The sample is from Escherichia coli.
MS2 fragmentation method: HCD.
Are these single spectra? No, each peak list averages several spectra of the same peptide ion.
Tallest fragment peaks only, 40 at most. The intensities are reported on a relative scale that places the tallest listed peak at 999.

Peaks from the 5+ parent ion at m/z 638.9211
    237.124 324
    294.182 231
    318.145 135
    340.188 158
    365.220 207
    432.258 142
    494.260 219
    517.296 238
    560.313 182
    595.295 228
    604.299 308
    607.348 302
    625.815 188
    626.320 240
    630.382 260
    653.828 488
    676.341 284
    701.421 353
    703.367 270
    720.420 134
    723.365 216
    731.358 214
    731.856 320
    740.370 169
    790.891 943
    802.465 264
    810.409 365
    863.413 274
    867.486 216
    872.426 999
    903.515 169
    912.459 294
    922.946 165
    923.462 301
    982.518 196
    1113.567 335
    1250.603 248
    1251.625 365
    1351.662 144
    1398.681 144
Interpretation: LDGASLHFAPLEFPAVADFEC[Carbamidomethyl]TTALVEAAK
Probability correct: 0.90
PTMs: carbamidomethylation on C21 | Calculated monoisotopic mass: 3189.5693 Da | Intensity explained: 25% | Protein match: Uridine phosphorylase (udp, P12758) | Residues: 116-145
What each peak is:
y_5 517.296
y_6 630.382
y_7 701.421
y_8 802.465
y_9 903.515
b_9 912.459
b_12 1251.625
b_12²⁺ 626.320
b_13 1398.681
b_7-H2O 676.341
int. PLE 340.188